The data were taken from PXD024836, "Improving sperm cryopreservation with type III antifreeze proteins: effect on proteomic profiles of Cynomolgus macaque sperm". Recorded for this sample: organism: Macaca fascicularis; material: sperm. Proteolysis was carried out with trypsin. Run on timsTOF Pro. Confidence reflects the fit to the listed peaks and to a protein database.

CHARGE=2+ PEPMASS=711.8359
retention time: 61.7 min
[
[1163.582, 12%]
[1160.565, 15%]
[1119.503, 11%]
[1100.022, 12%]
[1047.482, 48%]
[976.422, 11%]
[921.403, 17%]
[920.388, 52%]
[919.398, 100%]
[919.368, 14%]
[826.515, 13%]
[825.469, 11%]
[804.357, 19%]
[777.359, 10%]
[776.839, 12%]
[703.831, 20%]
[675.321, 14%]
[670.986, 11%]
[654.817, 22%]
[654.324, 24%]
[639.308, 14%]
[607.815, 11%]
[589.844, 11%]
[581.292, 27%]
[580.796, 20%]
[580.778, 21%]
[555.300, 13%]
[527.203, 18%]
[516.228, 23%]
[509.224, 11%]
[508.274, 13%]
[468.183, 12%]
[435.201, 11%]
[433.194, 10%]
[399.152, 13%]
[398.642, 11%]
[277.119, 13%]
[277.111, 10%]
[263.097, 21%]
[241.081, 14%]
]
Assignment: DFLKDEIEEER
Match confidence: 99%
Elemental formula: C61H95N15O24
Theoretical neutral mass: 1421.6674 Da
Precursor mass error: -7.2 ppm
Share of listed intensity explained: 38%
Backbone bonds with an ion: 8 of 10
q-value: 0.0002
Specificity: one end was not made by the enzyme
Interpreted peaks:
y_3	433.19
y_5	675.32
y_6	804.36
y_7	919.40
y_8	1047.48
y_9	1160.57
y_9²⁺	580.80
y_10²⁺	654.32
b_2	263.10
b_9	1119.50